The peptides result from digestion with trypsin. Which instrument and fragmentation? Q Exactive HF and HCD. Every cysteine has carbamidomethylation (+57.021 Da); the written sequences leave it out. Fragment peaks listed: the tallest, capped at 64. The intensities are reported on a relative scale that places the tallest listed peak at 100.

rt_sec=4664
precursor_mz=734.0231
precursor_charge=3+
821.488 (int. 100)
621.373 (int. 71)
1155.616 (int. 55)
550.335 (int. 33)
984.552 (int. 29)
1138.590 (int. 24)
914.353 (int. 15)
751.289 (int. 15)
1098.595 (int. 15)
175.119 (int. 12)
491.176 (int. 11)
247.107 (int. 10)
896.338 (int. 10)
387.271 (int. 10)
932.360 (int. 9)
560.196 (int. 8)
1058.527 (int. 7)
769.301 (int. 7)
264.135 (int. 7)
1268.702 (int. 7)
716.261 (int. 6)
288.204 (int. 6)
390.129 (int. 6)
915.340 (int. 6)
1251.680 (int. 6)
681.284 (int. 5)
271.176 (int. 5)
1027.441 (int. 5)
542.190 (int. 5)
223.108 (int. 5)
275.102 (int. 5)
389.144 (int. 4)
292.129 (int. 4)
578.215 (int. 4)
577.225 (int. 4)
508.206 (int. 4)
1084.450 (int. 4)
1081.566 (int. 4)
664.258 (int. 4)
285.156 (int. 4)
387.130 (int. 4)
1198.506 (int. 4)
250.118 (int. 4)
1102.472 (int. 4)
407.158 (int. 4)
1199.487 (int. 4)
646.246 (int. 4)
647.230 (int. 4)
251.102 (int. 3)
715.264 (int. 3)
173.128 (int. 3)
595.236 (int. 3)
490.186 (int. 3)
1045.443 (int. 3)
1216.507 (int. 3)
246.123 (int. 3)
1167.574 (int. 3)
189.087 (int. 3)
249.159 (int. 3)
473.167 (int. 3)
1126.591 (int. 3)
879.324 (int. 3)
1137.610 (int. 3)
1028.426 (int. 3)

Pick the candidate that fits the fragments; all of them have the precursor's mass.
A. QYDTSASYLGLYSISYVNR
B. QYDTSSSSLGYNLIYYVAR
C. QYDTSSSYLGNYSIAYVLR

Best fit: C

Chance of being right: 0.99
Fragment matches: 175.119 y1; 288.204 y2; 387.271 y3; 550.335 y4; 621.373 y5; 821.488 y7; 984.552 y8; 1098.595 y9; 1155.616 y10; 1268.702 y11; 292.129 b2; 407.158 b3; 508.206 b4; 595.236 b5; 769.301 b7; 932.360 b8; 1045.443 b9; 1102.472 b10; 1216.507 b11; 271.176 y2-NH3; 1081.566 y9-NH3; 1137.610 y10-H2O; 1138.590 y10-NH3; 1251.680 y11-NH3; 275.102 b2-NH3; 389.144 b3-H2O; 390.129 b3-NH3; 491.176 b4-NH3; 577.225 b5-H2O; 578.215 b5-NH3; 664.258 b6-H2O; 751.289 b7-H2O; 914.353 b8-H2O; 915.340 b8-NH3; 1027.441 b9-H2O; 1028.426 b9-NH3; 1084.450 b10-H2O; 1198.506 b11-H2O; 1199.487 b11-NH3; 264.135 a2; 189.087 TS internal; 223.108 SY-CO internal; 251.102 SY internal; 285.156 LGN internal